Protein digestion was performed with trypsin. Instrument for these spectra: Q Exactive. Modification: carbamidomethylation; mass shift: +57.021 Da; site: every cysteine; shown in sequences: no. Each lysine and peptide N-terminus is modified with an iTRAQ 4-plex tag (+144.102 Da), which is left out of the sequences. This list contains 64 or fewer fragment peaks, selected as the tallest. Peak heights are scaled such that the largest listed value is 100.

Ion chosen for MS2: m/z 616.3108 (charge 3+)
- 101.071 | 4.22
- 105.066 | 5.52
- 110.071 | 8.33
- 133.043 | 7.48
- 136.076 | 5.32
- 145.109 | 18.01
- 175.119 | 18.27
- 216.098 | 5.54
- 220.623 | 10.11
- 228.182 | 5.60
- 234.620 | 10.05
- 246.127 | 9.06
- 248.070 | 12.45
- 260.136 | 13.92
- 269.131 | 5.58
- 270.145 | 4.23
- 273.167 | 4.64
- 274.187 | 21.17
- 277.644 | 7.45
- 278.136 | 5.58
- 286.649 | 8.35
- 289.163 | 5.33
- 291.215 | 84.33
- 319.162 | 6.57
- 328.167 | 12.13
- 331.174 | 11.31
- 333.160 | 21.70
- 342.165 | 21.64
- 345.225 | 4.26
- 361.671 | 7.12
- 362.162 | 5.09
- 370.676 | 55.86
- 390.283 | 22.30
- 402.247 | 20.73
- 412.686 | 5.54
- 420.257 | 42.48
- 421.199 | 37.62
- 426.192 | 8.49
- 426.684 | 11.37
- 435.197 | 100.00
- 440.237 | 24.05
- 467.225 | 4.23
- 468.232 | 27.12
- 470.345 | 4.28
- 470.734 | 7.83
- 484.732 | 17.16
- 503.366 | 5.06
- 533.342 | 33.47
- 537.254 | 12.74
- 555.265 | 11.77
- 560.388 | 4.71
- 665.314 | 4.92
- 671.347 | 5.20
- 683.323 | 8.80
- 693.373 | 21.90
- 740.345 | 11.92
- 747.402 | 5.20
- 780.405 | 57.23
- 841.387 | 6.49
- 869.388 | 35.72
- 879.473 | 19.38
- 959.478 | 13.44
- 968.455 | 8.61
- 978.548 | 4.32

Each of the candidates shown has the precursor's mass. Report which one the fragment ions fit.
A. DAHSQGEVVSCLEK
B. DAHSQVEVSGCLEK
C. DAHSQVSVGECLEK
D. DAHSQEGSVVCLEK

A

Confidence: 0.99
Fragment assignments:
* 101.07 = Q immonium
* 110.07 = H immonium
* 133.04 = C(cam) immonium
* 145.11 = tag ion
* 216.10 = int(SQ)
* 234.62 = b3(2+)
* 248.07 = int(SC)
* 260.14 = b1
* 269.13 = b4-H2O(2+)
* 274.19 = y1-NH3
* 278.14 = b4(2+)
* 291.22 = y1
* 331.17 = b2
* 333.16 = b5-H2O(2+)
* 342.17 = b5(2+)
* 361.67 = b6-H2O(2+)
* 362.16 = b6-NH3(2+)
* 370.68 = b6(2+)
* 402.25 = y2-H2O
* 420.26 = y2
* 426.19 = b7-H2O(2+)
* 426.68 = b7-NH3(2+)
* 435.20 = b7(2+)
* 440.24 = y6(2+)
* 468.23 = b3
* 484.73 = b8(2+)
* 533.34 = y3
* 537.25 = b4-H2O
* 555.27 = b4
* 665.31 = b5-H2O
* 683.32 = b5
* 693.37 = y4
* 740.35 = b6
* 780.41 = y5
* 841.39 = a7
* 869.39 = b7
* 879.47 = y6
* 968.46 = b8
* 978.55 = y7